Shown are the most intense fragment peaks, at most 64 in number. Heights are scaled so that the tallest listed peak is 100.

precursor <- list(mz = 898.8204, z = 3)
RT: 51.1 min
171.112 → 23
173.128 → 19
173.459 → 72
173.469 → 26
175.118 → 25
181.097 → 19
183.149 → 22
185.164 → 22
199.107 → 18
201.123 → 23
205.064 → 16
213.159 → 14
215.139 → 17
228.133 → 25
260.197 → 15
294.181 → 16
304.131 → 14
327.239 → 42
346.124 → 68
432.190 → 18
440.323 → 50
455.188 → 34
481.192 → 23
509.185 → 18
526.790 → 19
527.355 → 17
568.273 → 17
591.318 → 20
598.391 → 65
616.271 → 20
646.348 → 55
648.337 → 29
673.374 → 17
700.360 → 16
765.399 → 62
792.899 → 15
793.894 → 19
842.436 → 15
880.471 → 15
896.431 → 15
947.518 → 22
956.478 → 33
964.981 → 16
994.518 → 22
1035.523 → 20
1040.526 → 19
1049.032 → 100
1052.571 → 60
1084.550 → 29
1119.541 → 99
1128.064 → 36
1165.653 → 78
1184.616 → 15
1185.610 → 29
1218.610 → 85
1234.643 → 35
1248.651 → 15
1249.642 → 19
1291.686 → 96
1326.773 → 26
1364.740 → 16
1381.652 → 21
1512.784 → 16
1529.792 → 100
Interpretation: no reliable match
Measured neutral mass: 2693.439 Da

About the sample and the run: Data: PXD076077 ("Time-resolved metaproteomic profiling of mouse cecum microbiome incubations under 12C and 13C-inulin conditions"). Protease: trypsin. The instrument was Orbitrap Fusion, and the fragmentation method was HCD.